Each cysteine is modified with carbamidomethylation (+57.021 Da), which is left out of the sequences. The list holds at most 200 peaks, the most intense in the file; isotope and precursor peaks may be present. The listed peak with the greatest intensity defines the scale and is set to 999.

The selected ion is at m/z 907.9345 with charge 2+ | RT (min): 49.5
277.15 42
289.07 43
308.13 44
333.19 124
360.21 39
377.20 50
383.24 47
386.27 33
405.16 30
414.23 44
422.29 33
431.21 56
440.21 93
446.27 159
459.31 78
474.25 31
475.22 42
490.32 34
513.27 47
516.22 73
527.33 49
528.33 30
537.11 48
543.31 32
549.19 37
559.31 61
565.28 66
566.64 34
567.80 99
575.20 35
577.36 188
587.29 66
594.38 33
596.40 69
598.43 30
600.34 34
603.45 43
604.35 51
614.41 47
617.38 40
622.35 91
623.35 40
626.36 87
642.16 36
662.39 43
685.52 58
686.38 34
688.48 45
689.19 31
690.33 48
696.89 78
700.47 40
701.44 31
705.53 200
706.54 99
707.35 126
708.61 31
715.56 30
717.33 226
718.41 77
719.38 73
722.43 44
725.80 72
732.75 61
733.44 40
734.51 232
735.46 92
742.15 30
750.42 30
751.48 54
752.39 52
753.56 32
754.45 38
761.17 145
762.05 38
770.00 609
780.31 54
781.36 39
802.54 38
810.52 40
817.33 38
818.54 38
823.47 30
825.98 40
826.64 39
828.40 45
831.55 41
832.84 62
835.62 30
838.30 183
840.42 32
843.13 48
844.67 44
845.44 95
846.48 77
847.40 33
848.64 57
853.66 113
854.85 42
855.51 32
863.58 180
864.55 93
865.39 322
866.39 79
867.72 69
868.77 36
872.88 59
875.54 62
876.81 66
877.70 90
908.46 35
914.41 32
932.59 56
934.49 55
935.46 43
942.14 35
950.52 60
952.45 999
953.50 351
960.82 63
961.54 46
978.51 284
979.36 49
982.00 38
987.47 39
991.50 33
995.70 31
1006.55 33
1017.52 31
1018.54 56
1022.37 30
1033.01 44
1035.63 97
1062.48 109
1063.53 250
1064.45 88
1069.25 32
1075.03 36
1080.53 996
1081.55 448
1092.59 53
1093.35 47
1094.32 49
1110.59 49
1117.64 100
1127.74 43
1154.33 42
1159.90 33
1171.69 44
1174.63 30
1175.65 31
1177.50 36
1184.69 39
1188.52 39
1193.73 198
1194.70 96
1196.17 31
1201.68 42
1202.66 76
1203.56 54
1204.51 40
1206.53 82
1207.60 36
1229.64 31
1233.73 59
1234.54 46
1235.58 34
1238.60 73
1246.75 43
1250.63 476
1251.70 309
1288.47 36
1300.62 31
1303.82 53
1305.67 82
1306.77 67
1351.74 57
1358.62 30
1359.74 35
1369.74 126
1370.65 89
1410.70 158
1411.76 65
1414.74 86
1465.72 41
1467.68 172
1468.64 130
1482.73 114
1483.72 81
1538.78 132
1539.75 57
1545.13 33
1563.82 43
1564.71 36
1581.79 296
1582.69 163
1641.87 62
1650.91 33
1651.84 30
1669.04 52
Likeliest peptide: YLAGCGLQSCQMLVSK (firm)
Elemental formula: C76H127N21O24S3; Order not fixed by the main ion series: Y1-L2, S15-K16
Assigned peaks:
952.45	y8
1080.53	y9
770.00	y14++
1250.63	y11
1081.55	y9 isotope
953.50	y8 isotope
865.39	y7
1251.70	y11 isotope
1581.79	b14
1063.53	y9-NH3
734.51	y13++
717.33	b7-H2O
705.53	y6
1193.73	y10
577.36	y5
863.58	b8
1467.68	y13
1582.69	b14 isotope
446.27	y4
1410.70	y12
1538.78	y14
1468.64	y13 isotope
1369.74	b12
707.35	a7
333.19	y3
1482.73	b13
1062.48	y9-H2O
706.54	y6 isotope
1194.70	y10 isotope
845.44	b8-H2O
864.55	b8 isotope
622.35	b6
1370.65	b12 isotope
1064.45	y9-NH3 isotope
1483.72	b13 isotope
866.39	y7 isotope
718.41	b7-H2O isotope
1238.60	b11
565.28	b5
1411.76	y12 isotope
559.31	y5-H2O
950.52	b9
1539.75	y14 isotope
934.49	y8-H2O
604.35	b6-H2O
377.20	a4
1110.59	b10
1563.82	b14-H2O
277.15	b2
623.35	b6 isotope
1175.65	y10-H2O
405.16	b4

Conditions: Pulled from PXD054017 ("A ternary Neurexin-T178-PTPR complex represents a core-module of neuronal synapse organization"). Species in the dataset: Mus musculus and Rattus norvegicus. Conditions of this sample: material: brain membrane fraction; treatment: affinity purification with anti-GBRG2; method: Orbitrap Elite, CID top10. Digestion: trypsin. Fragment m/z values are accurate only to about 0.5.